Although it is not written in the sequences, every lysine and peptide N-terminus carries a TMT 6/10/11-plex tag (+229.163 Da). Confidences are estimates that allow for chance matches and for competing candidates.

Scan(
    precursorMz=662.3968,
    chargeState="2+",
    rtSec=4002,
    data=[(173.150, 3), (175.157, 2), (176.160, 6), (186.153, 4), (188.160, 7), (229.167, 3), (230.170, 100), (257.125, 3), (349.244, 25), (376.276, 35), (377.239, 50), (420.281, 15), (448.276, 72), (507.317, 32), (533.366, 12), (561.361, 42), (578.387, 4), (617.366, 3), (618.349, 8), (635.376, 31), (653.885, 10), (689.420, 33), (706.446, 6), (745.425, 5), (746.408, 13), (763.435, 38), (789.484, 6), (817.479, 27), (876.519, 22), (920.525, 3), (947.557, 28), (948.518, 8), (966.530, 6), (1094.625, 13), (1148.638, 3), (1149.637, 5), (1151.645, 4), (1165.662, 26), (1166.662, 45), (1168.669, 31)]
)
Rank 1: FAIQQMK
Assignment confidence: 99%
Other contenders: -
Modifications: only the fixed ones | Elemental formula: C55[13C]8H104N12[15N]2O14S | Calculated monoisotopic mass: 1322.7786 Da | Mass error: +0.3 ppm | Explained intensity: 79% | Bonds covered: 6 of 6 | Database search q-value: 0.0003 | Source protein: Proline dehydrogenase 1, mitochondrial (slgA, Q04499) | Protein positions: 580-586 | Measured neutral mass: 1322.779 Da | Order not fixed by the main ion series: none
Ion assignments: whole tag = 230.17, b2 = 448.28, b1 = 377.24, b3 = 561.36, y4 = 763.44, y1 = 376.28, b4 = 689.42, y2 = 507.32, y3 = 635.38, y6 = 947.56, b5 = 817.48, a1 = 349.24, y5 = 876.52, a2 = 420.28, y4-NH3 = 746.41, a3 = 533.37, precursor-NH3^2+ = 653.89, y3-NH3 = 618.35, b6 = 948.52, a5 = 789.48, y4-H2O = 745.43, QQ internal = 257.13, y3-H2O = 617.37, a6 = 920.53

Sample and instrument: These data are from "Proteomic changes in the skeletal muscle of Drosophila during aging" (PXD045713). organism=Drosophila melanogaster. The study asks how the skeletal muscle proteome of Drosophila changes with age, as part of work on the ubiquitin-conjugating enzyme UBE2D/eff in proteostasis. Thoraces from young (1-week) and old (8-week) male w1118 flies (5 biological replicates each) were TMT-labelled, pooled and fractionated, so every run holds all samples. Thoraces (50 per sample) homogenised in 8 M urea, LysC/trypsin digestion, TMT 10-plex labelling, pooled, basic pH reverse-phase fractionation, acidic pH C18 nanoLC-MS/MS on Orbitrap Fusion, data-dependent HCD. The sample: run type: fraction series; strain: w1118; material: thorax (skeletal muscle), male; mixed conditions: age 1 week and 8 weeks; fraction: 13. Proteins were subjected to digestion with trypsin. Fragmentation by HCD; spectra measured on Orbitrap Fusion.